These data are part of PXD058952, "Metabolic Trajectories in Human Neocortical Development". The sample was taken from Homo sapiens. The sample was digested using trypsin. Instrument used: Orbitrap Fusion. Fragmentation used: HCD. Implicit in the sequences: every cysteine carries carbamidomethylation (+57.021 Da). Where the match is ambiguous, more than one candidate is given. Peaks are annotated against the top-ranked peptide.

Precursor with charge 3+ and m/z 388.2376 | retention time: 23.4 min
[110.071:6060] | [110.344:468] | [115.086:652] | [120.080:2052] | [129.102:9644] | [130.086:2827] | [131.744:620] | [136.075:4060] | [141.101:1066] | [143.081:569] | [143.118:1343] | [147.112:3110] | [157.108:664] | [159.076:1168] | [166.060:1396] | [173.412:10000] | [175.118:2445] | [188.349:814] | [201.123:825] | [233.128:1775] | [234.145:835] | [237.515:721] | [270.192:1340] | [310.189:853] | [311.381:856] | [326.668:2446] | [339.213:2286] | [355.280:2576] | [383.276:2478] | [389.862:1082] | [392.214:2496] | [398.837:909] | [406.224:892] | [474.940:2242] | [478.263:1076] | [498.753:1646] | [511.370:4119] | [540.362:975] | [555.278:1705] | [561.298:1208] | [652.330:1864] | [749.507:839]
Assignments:
- 147.112: y1
- 234.145: y2
- 392.214: y4
- 555.278: y5
- 652.330: y6
- 326.668: y6^2+
- 270.192: b2
- 383.276: b3
- 511.370: b4
- 129.102: y1-18
- 130.086: y1-17
- 355.280: a3
- 136.075: immonium Y
Best candidate: RLLKPYTGSK - confident, 99%
Matched intensity: 45%; Cleavages seen: 7 of 9; Taxon: Homo sapiens